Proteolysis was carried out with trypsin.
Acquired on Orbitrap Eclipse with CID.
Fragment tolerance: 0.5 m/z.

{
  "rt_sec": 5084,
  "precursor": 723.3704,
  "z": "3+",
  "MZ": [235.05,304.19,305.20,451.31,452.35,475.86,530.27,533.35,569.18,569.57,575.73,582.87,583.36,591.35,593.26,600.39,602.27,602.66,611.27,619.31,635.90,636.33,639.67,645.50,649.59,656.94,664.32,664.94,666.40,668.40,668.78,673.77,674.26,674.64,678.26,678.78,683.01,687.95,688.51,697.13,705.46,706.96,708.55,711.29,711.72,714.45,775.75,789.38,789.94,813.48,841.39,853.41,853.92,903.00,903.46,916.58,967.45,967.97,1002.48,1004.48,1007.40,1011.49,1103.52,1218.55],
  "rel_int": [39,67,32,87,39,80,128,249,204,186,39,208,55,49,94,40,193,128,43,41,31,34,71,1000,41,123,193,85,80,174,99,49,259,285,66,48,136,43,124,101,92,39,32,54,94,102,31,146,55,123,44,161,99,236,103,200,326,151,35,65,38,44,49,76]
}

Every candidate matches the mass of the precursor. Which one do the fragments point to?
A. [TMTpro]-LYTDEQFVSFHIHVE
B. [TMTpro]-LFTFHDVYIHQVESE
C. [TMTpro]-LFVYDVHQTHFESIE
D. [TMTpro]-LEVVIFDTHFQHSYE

Final answer: B, [TMTpro]-LFTFHDVYIHQVESE. Match counts for b and y ions: 2 for A, 18 for B, 2 for C and 1 for D.

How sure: 99%
Interpreted peaks: y2 235.05 | b5²⁺ 475.86 | b6²⁺ 533.35 | b11³⁺ 569.57 | b7²⁺ 582.87 | y5 591.35 | b12³⁺ 602.66 | b13³⁺ 645.50 | b8²⁺ 664.32 | b3 666.40 | b14³⁺ 674.64 | y11²⁺ 678.26 | y6-NH3 711.29 | b10²⁺ 789.38 | b4 813.48 | y7 841.39 | b11²⁺ 853.41 | b12²⁺ 903.00 | b13²⁺ 967.45 | y8 1004.48 | y9 1103.52 | y10 1218.55